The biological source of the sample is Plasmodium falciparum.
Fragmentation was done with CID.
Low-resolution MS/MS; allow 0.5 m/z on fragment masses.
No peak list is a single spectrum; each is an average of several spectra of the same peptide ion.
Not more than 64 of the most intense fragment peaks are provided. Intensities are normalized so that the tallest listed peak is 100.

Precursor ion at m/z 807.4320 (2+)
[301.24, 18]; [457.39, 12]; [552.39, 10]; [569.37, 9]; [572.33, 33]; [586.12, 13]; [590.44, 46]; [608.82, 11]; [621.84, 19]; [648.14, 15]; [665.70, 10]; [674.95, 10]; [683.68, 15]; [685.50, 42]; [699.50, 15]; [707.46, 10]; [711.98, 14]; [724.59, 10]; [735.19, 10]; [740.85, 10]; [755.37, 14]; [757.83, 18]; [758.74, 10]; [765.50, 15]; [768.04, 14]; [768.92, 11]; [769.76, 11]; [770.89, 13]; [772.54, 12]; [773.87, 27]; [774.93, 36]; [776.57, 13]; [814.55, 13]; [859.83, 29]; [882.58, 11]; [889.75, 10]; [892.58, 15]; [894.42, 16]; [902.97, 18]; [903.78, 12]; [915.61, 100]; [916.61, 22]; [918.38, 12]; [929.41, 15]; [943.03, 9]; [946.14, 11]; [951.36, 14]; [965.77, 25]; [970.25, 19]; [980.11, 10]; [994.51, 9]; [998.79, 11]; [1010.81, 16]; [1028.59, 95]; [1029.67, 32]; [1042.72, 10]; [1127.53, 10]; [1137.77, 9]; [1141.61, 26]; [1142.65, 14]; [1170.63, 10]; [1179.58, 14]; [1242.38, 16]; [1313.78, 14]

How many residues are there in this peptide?
15 residues long.

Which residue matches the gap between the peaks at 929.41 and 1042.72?
They sit 113.31 apart, and that matches leucine or isoleucine (L/I) (residue mass 113.08).

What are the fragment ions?
301.24 (y3 +GPK), 457.39 (y5 +GV), 572.33 (y6 +D), 685.50 (y7 +I), 814.55 (y8 +E), 915.61 (y9 +T), 1028.59 (y10 +L), 1141.61 (y11 +L), 699.50 (b6), 929.41 (b8 +TE), 1042.72 (b9 +I), 1313.78 (b12 +DGV), 569.37 (b5-NH3), 916.61 (y9 M+1), 1029.67 (y10 M+1), 1142.65 (y11 M+1)

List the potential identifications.
1. VMNQLLTEIDGVGPK (confident, 99%)

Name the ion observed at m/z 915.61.
m/z 915.61 corresponds to y9, i.e. the last 9 residues (TEIDGVGPK), charge 1+.

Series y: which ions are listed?
y3, y5, y6, y7, y8, y9, y10 and y11.

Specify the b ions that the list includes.
b6, b8, b9 and b12.